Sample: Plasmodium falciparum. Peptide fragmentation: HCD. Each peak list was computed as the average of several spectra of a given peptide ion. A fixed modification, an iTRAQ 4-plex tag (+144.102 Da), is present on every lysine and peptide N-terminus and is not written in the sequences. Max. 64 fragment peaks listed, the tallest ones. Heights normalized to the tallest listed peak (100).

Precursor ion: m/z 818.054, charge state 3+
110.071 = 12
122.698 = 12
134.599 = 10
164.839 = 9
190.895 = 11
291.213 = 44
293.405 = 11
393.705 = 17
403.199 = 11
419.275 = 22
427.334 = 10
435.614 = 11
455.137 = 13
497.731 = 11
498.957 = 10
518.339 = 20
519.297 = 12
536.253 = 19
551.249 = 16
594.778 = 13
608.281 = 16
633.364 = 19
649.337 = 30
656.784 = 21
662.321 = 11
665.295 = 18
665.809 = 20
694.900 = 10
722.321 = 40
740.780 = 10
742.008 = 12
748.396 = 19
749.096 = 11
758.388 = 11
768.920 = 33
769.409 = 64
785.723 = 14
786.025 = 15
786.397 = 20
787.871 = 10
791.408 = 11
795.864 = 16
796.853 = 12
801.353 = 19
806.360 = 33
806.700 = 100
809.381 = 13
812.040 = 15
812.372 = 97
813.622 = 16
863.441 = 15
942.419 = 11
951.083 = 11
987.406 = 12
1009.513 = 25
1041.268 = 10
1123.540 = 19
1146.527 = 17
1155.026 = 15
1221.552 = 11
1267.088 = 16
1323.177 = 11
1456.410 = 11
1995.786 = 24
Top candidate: NYNLHSNNNNNFNDDVQK (0.99)
Mods: only the fixed ones
Elemental formula: C97[13C]6H154N32[15N]2O36
Stretches of unproven order: N1-N3, S6-N8
Fragment matches: 291.213 = y1+ +K | 419.275 = y2+ +Q | 518.339 = y3+ +V | 633.364 = y4+ +D | 748.396 = y5+ +D | 1009.513 = y7+ +FN | 1123.540 = y8+ +N | 536.253 = b3+ +NYN | 649.337 = b4+ +L | 786.397 = b5+ +H | 393.705 = b5++ | 551.249 = b8++ +SNN | 608.281 = b9++ +N | 665.295 = b10++ +N | 722.321 = b11++ +N | 795.864 = b12++ +F | 656.784 = b10-NH3++ | 812.040 = precursor-H2O+++ | 812.372 = precursor-NH3+++ | 110.071 = imm H